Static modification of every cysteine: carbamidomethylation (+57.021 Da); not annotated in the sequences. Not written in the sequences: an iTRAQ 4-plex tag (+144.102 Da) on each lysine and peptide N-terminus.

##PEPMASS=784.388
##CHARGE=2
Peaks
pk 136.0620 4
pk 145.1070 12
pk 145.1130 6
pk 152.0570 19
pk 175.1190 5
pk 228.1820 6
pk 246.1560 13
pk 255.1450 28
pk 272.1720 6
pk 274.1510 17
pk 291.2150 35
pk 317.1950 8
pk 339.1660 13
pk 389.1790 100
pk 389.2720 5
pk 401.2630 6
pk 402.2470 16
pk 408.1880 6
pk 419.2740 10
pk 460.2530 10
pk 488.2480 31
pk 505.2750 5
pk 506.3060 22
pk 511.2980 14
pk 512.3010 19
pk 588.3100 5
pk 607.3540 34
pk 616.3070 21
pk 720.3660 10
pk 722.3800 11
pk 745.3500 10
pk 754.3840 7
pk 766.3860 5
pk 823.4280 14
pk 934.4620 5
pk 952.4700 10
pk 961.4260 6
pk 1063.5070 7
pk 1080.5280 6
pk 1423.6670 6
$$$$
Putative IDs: {"EDVQETDTSQK": "very strong, 99%"}
Chemical formula: C58[13C]6H106N16[15N]2O27 | Theoretical neutral mass: 1566.7617 Da | Bond coverage: 10 of 10 | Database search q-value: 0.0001 | Measured neutral mass: 1566.761 Da | Order taken from the database: none
Identified fragments: a1 (246.1560), b1 (274.1510), y1 (291.2150), b2 (389.1790), y2-H2O (401.2630), y2-NH3 (402.2470), y2 (419.2740), a3 (460.2530), b3 (488.2480), y3 (506.3060), a4 (588.3100), y4 (607.3540), b4 (616.3070), y5 (722.3800), b5 (745.3500), y6 (823.4280), y7-H2O (934.4620), y7 (952.4700), b7 (961.4260), y8-NH3 (1063.5070), y8 (1080.5280)

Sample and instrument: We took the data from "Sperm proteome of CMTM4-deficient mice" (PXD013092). The origin of the sample is Mus musculus. Enzymatic digestion was performed using trypsin. What were the spectra measured on? Q Exactive.